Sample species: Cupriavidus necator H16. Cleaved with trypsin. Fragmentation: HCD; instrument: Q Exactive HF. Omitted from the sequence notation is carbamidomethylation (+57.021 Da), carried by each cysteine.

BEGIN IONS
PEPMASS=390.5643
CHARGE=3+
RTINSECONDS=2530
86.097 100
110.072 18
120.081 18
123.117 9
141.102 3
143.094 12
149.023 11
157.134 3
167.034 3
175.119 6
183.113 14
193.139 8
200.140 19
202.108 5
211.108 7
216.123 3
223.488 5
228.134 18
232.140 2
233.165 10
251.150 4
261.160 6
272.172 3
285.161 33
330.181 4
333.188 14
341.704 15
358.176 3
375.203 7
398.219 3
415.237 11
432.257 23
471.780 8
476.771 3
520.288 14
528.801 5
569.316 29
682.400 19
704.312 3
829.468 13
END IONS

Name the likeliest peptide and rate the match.
LNLFLHVTGR
Reliability: 0.99

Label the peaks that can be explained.
- imm L/I, 86.10
- imm H, 110.07
- imm F, 120.08
- y1, 175.12
- a2, 200.14
- b2-17, 211.11
- b2, 228.13
- y2, 232.14
- int. LF-28, 233.17
- int. LH, 251.15
- int. LF, 261.16
- y5^2, 285.16
- y3, 333.19
- y6^2, 341.70
- int. NLF, 375.20
- int. FLH, 398.22
- y7^2, 415.24
- y4, 432.26
- y8^2, 471.78
- y9-17^2, 520.29
- y9^2, 528.80
- y5, 569.32
- y6, 682.40
- y7, 829.47